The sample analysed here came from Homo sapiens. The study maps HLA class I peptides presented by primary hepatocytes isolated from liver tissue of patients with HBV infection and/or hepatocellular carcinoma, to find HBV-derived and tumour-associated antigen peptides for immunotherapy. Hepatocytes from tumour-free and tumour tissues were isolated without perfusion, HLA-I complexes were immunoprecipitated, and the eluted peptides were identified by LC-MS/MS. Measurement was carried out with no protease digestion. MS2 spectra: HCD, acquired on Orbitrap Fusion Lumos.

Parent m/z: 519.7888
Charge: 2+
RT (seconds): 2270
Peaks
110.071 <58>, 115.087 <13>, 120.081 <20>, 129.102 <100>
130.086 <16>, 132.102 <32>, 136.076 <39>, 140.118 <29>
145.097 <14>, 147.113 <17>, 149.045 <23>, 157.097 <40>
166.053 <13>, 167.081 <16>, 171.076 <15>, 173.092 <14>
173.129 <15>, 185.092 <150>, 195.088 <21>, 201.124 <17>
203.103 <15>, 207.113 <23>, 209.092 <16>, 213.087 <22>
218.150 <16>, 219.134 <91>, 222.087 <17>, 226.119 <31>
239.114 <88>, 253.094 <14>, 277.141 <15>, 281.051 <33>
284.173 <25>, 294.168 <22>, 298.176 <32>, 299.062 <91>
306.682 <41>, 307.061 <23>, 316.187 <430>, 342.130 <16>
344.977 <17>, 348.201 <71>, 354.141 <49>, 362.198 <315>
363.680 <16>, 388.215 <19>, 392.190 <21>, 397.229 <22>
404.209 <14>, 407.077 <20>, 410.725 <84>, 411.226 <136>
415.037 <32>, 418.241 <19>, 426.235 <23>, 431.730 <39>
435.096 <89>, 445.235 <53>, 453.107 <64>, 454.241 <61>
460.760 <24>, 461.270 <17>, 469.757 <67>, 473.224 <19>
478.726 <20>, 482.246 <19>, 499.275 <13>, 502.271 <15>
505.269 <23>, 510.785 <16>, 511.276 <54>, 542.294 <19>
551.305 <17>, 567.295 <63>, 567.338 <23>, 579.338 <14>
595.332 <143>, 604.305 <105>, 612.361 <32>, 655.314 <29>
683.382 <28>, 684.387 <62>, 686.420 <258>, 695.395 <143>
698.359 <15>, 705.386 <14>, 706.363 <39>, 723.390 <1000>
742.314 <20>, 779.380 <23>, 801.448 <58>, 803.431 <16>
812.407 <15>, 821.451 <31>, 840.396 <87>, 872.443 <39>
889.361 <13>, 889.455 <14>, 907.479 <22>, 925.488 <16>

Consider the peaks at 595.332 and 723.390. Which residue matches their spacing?
The gap equals 128.058 and corresponds to glutamine (Q), which has a residue mass of 128.059.

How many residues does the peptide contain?
The peptide is 9 residues long.

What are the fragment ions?
imm H 110.071, y1 132.102, internal PS-CO 157.097, internal PS-H2O 167.081, internal PS 185.092, y2-H2O 201.124, y2 219.134, internal QP 226.119, b2-NH3 277.141, b2 294.168, y3-H2O 298.176, y3 316.187, b6^2 362.198, b7^2 410.725, y4-H2O 426.235, b8-H2O^2 445.235, b8^2 454.241, b4 482.246, p-H2O^2 510.785, p-NH3^2 511.276, a5 567.338, b5 595.332, a6 695.395, b6-H2O 705.386, b6-NH3 706.363, b6 723.390, b8 907.479

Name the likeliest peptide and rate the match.
HRSTLQPSL (0.99)

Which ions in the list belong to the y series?
y1, y2 and y3.

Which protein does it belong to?
Peroxisomal membrane protein 4 (PXMP4, Q9Y6I8), residues 174 to 182.

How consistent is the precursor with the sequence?
Theory gives m/z 519.7882; the error is then +1.2 ppm.